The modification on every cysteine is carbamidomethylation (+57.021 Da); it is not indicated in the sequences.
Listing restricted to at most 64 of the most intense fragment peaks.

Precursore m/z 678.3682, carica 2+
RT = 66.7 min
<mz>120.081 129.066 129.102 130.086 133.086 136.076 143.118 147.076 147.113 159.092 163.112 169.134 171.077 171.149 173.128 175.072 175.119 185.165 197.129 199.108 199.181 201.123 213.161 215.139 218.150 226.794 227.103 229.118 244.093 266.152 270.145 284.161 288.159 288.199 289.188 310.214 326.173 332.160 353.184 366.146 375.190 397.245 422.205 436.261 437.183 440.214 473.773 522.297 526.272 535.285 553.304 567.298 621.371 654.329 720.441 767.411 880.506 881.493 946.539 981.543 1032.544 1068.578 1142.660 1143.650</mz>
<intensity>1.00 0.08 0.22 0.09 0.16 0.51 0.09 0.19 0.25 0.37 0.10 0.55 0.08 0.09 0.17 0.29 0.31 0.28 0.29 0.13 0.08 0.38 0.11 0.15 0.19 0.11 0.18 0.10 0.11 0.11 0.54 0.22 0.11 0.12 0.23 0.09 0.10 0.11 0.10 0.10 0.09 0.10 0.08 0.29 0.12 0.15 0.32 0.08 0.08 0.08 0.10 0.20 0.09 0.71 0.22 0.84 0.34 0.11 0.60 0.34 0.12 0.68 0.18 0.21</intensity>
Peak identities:
147.113,y1
218.150,y2
289.188,y3
436.261,y4
567.298,y5
654.329,y6
767.411,y7
880.506,y8
981.543,y9
1068.578,y10
175.072,b2
288.159,b3
375.190,b4
129.102,y1-H2O
130.086,y1-NH3
201.123,y2-NH3
270.145,b3-H2O
147.076,a2
197.129,int(TL-H2O)
215.139,int(TL)
366.146,int(SMF)
437.183,int(SMFA)
120.081,immonium F
Peptide call: SSLSTLISMFAAK [almost certain]
Modified residues: none | Share of listed intensity explained: 52% | From protein: Peroxidase (OLEA9_A000398, A0A8S0QYF1) | Location: 166-178 | Organism: Olea europaea | Peptide ends: one end was not made by the enzyme | Order not fixed by the main ion series: none

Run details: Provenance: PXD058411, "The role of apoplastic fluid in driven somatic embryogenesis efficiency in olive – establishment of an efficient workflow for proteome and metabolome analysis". Source organism: Olea europaea subsp. europaea. Conditions of this sample: strain: cultivar Galega vulgar, embryogenic line; material: conditioned culture medium (secretome). The sample was digested using trypsin. MS/MS acquired on Orbitrap Exploris 240.